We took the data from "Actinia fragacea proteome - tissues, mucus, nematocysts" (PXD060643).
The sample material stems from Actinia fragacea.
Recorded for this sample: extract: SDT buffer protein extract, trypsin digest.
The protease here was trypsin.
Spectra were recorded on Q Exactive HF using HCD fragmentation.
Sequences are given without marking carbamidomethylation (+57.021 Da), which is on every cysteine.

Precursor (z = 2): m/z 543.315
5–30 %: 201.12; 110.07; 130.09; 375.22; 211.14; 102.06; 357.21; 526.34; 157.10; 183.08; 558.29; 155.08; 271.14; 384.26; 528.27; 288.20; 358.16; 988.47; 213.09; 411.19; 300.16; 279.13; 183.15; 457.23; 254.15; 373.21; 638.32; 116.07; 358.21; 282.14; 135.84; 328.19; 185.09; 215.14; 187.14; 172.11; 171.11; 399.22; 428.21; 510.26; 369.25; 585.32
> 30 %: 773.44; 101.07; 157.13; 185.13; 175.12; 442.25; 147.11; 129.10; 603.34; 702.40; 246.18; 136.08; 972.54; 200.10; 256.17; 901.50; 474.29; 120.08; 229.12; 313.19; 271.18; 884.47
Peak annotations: no ion series assigned
Ranking: none found